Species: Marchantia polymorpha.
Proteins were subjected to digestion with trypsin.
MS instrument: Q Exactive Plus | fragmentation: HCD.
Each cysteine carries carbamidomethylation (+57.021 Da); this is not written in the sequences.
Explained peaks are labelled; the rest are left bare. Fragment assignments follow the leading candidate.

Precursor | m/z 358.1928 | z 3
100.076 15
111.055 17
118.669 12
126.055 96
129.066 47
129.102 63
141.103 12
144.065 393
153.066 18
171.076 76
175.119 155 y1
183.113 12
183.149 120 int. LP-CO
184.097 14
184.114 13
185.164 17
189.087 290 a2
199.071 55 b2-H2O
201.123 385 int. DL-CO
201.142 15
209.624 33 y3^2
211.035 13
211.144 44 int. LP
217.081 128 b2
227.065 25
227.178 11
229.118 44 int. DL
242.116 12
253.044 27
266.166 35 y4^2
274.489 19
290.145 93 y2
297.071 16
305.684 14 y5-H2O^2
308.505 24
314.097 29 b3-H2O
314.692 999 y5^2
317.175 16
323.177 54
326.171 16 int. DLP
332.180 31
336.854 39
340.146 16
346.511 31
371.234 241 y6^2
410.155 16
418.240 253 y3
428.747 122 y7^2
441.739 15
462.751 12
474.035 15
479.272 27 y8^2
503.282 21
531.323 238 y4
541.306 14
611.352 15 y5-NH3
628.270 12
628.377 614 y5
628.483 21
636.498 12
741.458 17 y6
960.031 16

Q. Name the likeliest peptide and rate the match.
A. DTDLPLKDR - firm

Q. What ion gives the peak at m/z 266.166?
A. The m/z 266.166 peak is y4^2, meaning the last 4 residues (LKDR), charge 2+.

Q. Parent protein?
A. Uncharacterized protein (AXG93_2294s1090, A0A176WFB3), residues 106 to 114.

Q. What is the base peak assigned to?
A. The signal at m/z 314.692 corresponds to y5^2, namely the last 5 residues (PLKDR), charge 2+.

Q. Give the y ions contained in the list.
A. y1, y2, y3, y4, y5, y6, y7 and y8.